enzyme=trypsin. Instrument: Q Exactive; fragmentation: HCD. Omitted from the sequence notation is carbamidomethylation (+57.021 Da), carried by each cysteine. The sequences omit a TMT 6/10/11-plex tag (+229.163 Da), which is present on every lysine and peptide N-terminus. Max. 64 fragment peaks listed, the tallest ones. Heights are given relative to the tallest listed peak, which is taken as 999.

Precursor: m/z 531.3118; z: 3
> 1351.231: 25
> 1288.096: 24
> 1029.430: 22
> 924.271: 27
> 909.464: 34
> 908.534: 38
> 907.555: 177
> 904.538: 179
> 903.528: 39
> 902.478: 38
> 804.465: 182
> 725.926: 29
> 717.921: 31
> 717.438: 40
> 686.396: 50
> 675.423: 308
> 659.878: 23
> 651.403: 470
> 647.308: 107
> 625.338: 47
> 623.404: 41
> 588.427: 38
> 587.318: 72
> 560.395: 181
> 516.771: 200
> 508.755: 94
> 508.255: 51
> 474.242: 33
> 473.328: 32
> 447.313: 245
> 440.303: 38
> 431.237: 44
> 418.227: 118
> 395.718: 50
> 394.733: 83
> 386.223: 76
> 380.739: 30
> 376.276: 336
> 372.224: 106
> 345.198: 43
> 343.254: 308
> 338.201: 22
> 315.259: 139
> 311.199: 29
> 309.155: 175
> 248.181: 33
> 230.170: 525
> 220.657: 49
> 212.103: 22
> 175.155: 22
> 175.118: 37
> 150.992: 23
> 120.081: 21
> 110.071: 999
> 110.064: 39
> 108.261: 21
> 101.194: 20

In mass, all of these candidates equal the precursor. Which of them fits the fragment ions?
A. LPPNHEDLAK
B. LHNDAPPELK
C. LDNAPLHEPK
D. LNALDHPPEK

Choose A, LPPNHEDLAK. Ion types: b and y; matched: 11 for A, 3 for B, 4 for C and 3 for D.

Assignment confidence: almost certain
Fragment assignments: 110.071 Imm-H, 212.103 int PN, 230.170 tag ion, 309.155 int PPN, 315.259 a_1, 343.254 b_1, 376.276 y_1, 386.223 b_5-NH3²⁺, 394.733 b_5²⁺, 440.303 b_2, 447.313 y_2, 508.255 b_7-NH3²⁺, 516.771 b_7²⁺, 560.395 y_3, 623.404 a_4, 625.338 y_9²⁺, 651.403 b_4, 675.423 y_4, 804.465 y_5